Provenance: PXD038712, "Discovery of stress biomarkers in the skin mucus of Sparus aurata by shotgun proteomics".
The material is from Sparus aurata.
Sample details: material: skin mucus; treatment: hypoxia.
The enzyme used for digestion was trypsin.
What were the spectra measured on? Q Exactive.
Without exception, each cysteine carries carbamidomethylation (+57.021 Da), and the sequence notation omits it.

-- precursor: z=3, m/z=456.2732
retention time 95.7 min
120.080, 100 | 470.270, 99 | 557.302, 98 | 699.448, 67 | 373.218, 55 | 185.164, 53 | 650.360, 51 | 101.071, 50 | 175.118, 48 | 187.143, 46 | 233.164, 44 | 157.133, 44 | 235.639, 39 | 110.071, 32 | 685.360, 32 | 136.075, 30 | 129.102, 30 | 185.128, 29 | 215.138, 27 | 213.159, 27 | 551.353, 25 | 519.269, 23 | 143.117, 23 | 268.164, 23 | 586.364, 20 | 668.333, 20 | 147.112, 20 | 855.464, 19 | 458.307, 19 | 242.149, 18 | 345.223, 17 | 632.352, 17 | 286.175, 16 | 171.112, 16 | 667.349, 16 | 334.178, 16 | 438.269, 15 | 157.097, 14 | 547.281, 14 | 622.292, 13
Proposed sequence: LATLLGLQSPPTR
Confidence: 0.99
Modified residues: none
Elemental formula: C61H107N17O18
Bond coverage: 8 of 12
Protein: Eukaryotic translation initiation factor 3 subunit A (EIF3A, A0A671XTV4)
Location: 355-367
Protein's organism: Sparus aurata
Precursor neutral mass: 1365.798 Da
Stretches of unproven order: L1-A2, G6-L7, P11-T12
Identified fragments:
101.071 → Imm-Q
143.117 → internal LG-CO
157.133 → a2
171.112 → internal LG
175.118 → y1
185.128 → b2
187.143 → internal TL-CO
215.138 → internal TL
235.639 → y4^2
242.149 → internal LQ
268.164 → b3-H2O
286.175 → b3
334.178 → y6-H2O^2
373.218 → y3
470.270 → y4
551.353 → b6-H2O
557.302 → y5
667.349 → y6-H2O
668.333 → y6-NH3
685.360 → y6
855.464 → y8